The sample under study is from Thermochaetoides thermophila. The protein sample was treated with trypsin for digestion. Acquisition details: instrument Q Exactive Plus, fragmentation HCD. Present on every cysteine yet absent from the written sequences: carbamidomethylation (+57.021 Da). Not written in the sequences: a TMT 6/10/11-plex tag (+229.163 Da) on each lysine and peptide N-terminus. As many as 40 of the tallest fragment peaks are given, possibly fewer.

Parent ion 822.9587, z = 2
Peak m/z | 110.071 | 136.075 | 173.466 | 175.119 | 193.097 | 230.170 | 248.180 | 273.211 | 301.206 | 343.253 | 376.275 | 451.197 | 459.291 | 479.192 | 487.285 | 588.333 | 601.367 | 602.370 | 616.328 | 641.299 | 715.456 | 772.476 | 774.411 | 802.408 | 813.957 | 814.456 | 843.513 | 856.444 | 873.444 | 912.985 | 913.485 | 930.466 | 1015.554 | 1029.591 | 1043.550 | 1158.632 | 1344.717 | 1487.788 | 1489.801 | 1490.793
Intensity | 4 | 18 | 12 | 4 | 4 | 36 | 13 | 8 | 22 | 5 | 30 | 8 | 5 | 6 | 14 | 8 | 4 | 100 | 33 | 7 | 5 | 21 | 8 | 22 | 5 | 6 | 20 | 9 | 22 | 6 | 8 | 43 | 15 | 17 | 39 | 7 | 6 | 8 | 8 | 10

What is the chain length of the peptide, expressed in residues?
It has 10 residues.

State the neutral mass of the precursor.
1643.903 Da, which is the difference m/z − 1.00728 multiplied by 2.

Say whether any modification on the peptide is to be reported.
No modifications to list.

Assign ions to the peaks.
230.170: tag ion
273.211: a1
301.206: b1
376.275: y1
459.291: a2
487.285: b2
588.333: a3
602.370: y3
616.328: b3
715.456: y4
772.476: y5
774.411: a4
802.408: b4
813.957: p-H2O++
814.456: p-H2O++ iso1
843.513: y6
873.444: b5
930.466: b6
1015.554: a7
1029.591: y7
1043.550: b7
1158.632: y8
1344.717: y9

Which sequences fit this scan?
AWEWAGIPEK
Estimated probability: 99%

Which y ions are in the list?
y1, y3, y4, y5, y6, y7, y8 and y9.

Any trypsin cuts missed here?
Missed sites: 0.